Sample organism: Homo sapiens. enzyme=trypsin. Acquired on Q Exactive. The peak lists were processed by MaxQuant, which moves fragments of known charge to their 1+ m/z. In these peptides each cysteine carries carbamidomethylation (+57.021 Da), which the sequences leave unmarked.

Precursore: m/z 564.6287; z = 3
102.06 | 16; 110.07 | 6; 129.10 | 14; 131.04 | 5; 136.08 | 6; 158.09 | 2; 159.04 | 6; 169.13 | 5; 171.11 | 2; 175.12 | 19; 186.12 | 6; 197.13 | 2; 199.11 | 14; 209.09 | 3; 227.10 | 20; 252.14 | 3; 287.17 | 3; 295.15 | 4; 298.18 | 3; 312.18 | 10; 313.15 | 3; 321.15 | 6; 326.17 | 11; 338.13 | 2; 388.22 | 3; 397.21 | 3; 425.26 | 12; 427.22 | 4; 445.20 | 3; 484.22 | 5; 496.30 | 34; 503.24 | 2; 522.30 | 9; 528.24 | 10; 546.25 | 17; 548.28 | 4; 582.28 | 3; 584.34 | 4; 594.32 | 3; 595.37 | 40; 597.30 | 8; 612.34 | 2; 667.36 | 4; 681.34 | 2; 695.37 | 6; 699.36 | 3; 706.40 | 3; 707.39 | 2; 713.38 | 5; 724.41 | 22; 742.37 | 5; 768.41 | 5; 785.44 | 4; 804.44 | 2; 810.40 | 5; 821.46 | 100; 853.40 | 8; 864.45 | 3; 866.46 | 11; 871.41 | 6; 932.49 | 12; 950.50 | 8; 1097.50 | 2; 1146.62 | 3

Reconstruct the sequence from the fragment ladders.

For the precursor at m/z 564.6287 in charge state 3+, the neutral mass is 1690.864 Da.

In the y series, reading runs from the C-terminus and begins at water plus a proton (19.018):
y1 175.12: +156.10 = R
y2 312.18: +137.06 = H
y3 425.26: +113.08 = L/I
y4 496.30: +71.04 = A
y5 595.37: +99.07 = V
y6 724.41: +129.04 = E
y7 821.46: +97.05 = P
y8 950.50: +129.04 = E
y10 1146.62: +196.12 = a gap that may be P + V (this step gives no order)
From the final y ion to the whole peptide (MH+): 545.25 = a gap (residues unknown)

Series: b; read from: N-terminus; start: a proton (1.007):
b1 159.04: +158.03 = D with the terminal +43.01
b(n) 445.20: +286.16 = a gap (residues unknown)
b(n) 546.25: +101.05 = T
b(n) 742.37: +196.12 = a gap that may be P + V (this step gives no order)
b(n) 871.41: +129.04 = E
b(n) 1097.50: +226.09 = a gap that may be E + P (this step gives no order)

Sequence with mass gaps: [+43.0058]-D[gap 286.16]T[gap 196.12]EPEVALHR. Each L may be isoleucine.

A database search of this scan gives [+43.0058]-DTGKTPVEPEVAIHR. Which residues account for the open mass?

286.16 = TGK (calculated 286.164)
196.12 = PV (calculated 196.121)
The whole peptide comes to 1690.864 Da, against 1690.864 measured.

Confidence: probable, 90%
Peak identities: 175.12 y1; 312.18 y2; 425.26 y3; 496.30 y4; 595.37 y5; 724.41 y6; 821.46 y7; 950.50 y8; 1146.62 y10; 159.04 b1; 445.20 b4; 546.25 b5; 742.37 b7; 871.41 b8; 1097.50 b10; 158.09 y1-NH3; 295.15 y2-NH3; 706.40 y6-H2O; 804.44 y7-NH3; 932.49 y8-H2O; 528.24 b5-H2O; 313.15 b6-H2O++; 853.40 b8-H2O; 131.04 a1; 169.13 int. PV-CO; 171.11 int. VA; 186.12 int. GK; 197.13 int. PV; 199.11 int. TP; 209.09 int. EP-H2O; 227.10 int. EP; 287.17 int. TGK; 298.18 int. TPV; 326.17 int. PVE; 388.22 int. TGKT; 397.21 int. PEVA; 427.22 int. TPVE; 102.06 immonium E; 110.07 immonium H